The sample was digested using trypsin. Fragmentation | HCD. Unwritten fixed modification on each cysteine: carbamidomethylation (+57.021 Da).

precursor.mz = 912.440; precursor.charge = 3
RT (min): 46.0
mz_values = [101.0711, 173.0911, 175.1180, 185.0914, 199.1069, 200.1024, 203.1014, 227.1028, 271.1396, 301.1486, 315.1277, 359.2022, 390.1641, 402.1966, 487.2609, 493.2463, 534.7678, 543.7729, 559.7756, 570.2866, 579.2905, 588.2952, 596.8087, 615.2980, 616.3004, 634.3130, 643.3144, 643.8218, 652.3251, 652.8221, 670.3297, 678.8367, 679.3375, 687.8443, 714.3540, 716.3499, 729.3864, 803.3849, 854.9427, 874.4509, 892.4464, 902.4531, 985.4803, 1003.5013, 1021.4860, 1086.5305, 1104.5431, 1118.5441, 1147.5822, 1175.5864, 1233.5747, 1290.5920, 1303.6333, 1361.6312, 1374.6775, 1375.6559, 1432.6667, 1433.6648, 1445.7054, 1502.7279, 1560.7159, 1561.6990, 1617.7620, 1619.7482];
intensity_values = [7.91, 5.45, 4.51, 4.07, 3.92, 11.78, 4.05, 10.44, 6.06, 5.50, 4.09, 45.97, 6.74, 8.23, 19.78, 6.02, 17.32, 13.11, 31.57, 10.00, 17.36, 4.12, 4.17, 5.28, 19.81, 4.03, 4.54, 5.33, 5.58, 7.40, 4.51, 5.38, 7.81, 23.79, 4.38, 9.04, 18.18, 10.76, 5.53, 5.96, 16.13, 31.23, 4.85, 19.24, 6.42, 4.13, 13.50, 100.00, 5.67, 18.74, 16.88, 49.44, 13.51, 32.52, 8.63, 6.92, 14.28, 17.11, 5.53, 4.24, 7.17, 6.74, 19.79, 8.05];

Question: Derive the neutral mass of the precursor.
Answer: Mass (neutral) 2734.298 Da, computed as (m/z − 1.00728) × 3.

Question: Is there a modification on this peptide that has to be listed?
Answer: No, nothing to report.

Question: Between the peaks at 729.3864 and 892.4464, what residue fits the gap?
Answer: A gap of 163.0600 fits tyrosine (Y), residue mass 163.0633.

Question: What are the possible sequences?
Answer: LRESETSVTTAQAAGDPEYLEQPSR
Match probability: 99%

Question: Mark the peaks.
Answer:
  101.07 imm Q
  173.09 TA internal
  175.12 y1
  185.09 PS internal
  199.11 PE-CO internal
  200.10 AQ internal
  203.10 TT internal
  227.10 PE internal
  271.14 AQA internal
  301.15 TAQ internal
  315.13 AAGD internal
  359.20 y3
  390.16 PEY internal
  402.20 b7++
  487.26 y4
  493.25 b9-H2O++
  543.77 b10-H2O++
  559.78 y9++
  579.29 b11-H2O++
  588.30 b11++
  615.30 b5
  616.30 y5
  643.31 b12-H2O++
  643.82 b12-H2O++ isotope
  652.33 b12++
  652.82 b12++ isotope
  678.84 b13-H2O++
  679.34 b13-NH3++
  687.84 b13++
  714.35 b14-H2O++
  716.35 b6
  729.39 y6
  803.38 b7
  892.45 y7
  902.45 b8
  985.48 b9-H2O
  1003.50 b9
  1021.49 y8
  1086.53 b10-H2O
  1104.54 b10
  1118.54 y9
  1147.58 a11
  1175.59 b11
  1233.57 y10
  1290.59 y11
  1303.63 b12
  1361.63 y12
  1374.68 b13
  1432.67 y13
  1433.66 y13 isotope
  1445.71 b14
  1502.73 b15
  1560.72 y14
  1617.76 b16

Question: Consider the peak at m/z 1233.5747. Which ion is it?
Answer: Ion: y10. m/z: 1233.5747. Corresponds to the last 10 residues (DPEYLEQPSR), charge 1+.

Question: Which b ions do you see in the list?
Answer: b5, b6, b7, b8, b9, b10, b11, b12, b13, b14, b15 and b16.